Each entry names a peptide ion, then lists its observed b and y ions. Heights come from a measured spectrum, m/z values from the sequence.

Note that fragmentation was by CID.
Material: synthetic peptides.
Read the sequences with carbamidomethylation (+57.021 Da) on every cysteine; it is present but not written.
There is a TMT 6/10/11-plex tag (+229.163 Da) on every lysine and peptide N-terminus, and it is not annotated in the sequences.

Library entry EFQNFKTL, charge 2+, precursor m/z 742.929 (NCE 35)
(359.213 | 30) = b1
(506.281 | 16) = b2
(590.407 | 19) = y3
(626.858 | 100) = b6^2
(634.340 | 19) = b3
(677.382 | 78) = b7^2
(737.476 | 10) = y4
(748.383 | 9) = b4
(851.519 | 25) = y5
(895.451 | 13) = b5
(979.577 | 17) = y6
(1126.646 | 37) = y7

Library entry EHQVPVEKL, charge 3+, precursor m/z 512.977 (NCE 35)
(312.669 | 28) = b3^2
(362.203 | 31) = b4^2
(407.765 | 100) = y5^2
(410.729 | 2) = b5^2
(457.300 | 3) = y6^2
(460.264 | 5) = b6^2
(489.360 | 4) = y2
(496.272 | 6) = b2
(524.785 | 1) = b7^2
(618.402 | 10) = y3
(624.330 | 4) = b3
(717.471 | 3) = y4
(723.399 | 43) = b4
(814.524 | 30) = y5

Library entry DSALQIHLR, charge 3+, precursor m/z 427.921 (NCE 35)
(175.119 | 22) = y1
(213.135 | 18) = y3^2
(269.677 | 16) = y4^2
(288.203 | 22) = y2
(333.706 | 5) = y5^2
(345.197 | 4) = b1
(390.248 | 21) = y6^2
(432.229 | 4) = b2
(469.283 | 3) = y8^2
(497.780 | 17) = b7^2
(503.266 | 100) = b3
(538.346 | 79) = y4
(554.322 | 7) = b8^2
(616.350 | 49) = b4
(666.405 | 30) = y5
(744.409 | 33) = b5
(857.493 | 7) = b6

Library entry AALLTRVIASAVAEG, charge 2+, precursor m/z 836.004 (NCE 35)
(301.207 | 3) = b1
(372.244 | 4) = b2
(477.819 | 1) = b7^2
(485.328 | 4) = b3
(534.361 | 4) = b8^2
(569.879 | 5) = b9^2
(598.413 | 5) = b4
(604.294 | 4) = y7
(613.395 | 13) = b10^2
(648.914 | 51) = b11^2
(685.904 | 2) = y14^2
(698.448 | 84) = b12^2
(733.966 | 71) = b13^2
(798.488 | 100) = b14^2
(855.561 | 2) = b6
(954.630 | 3) = b7
(972.547 | 1) = y10
(1067.714 | 9) = b8
(1073.595 | 4) = y11
(1138.751 | 8) = b9
(1186.679 | 4) = y12
(1225.783 | 3) = b10
(1296.820 | 6) = b11
(1299.763 | 3) = y13
(1370.800 | 4) = y14
(1395.889 | 5) = b12
(1466.926 | 3) = b13

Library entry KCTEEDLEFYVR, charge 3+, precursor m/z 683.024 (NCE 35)
(294.218 | 2) = b1^2
(374.233 | 2) = b2^2
(424.757 | 4) = b3^2
(437.251 | 3) = y3
(489.278 | 12) = b4^2
(553.799 | 15) = b5^2
(584.319 | 24) = y4
(587.428 | 2) = b1
(611.313 | 100) = b6^2
(650.806 | 65) = y10^2
(667.855 | 23) = b7^2
(713.362 | 5) = y5
(732.376 | 68) = b8^2
(805.910 | 53) = b9^2
(826.446 | 35) = y6
(887.442 | 11) = b10^2
(936.976 | 14) = b11^2
(941.473 | 8) = y7
(1070.515 | 5) = y8
(1199.558 | 3) = y9
(1300.606 | 1) = y10
(1460.636 | 1) = y11

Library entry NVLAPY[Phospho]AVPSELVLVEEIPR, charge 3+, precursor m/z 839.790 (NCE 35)
(272.172 | 22) = y2
(344.213 | 1) = b1
(385.256 | 14) = y3
(428.250 | 2) = y7^2
(443.282 | 2) = b2
(477.785 | 1) = y8^2
(514.298 | 15) = y4
(556.366 | 10) = b3
(598.848 | 1) = y10^2
(627.403 | 47) = b4
(642.364 | 2) = y11^2
(643.341 | 41) = y5
(690.890 | 65) = y12^2
(724.456 | 6) = b5
(740.424 | 12) = y13^2
(742.409 | 36) = y6
(775.943 | 7) = y14^2
(855.493 | 28) = y7
(897.458 | 2) = y15^2
(945.984 | 12) = y16^2
(954.562 | 11) = y8
(967.485 | 3) = b6
(981.503 | 3) = y17^2
(1038.522 | 10) = b7
(1067.646 | 33) = y9
(1087.579 | 3) = y19^2
(1137.591 | 100) = b8
(1196.688 | 2) = y10
(1283.721 | 2) = y11
(1380.773 | 15) = y12
(1450.718 | 2) = b11
(1479.842 | 1) = y13
(1563.802 | 2) = b12
(1662.870 | 4) = b13
(1775.955 | 1) = b14

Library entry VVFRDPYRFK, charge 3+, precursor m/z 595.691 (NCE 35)
(376.276 | 2) = y1
(423.755 | 3) = b5^2
(470.284 | 100) = y5^2
(523.344 | 2) = y2
(527.798 | 1) = y6^2
(575.375 | 5) = b3
(846.503 | 29) = b5
(939.561 | 1) = y5

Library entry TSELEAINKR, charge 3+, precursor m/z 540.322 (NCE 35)
(175.119 | 5) = y1
(266.692 | 2) = y2^2
(331.218 | 4) = b1
(380.256 | 3) = y4^2
(415.774 | 100) = y5^2
(418.250 | 3) = b2
(480.295 | 4) = y6^2
(532.377 | 1) = y2
(547.292 | 12) = b3
(601.359 | 3) = y8^2
(644.875 | 13) = y9^2
(646.420 | 3) = y3
(660.377 | 10) = b4
(722.924 | 31) = b9^2
(759.504 | 1) = y4
(789.419 | 31) = b5
(830.541 | 2) = y5
(860.456 | 12) = b6
(959.584 | 1) = y6
(973.540 | 2) = b7
(1087.583 | 1) = b8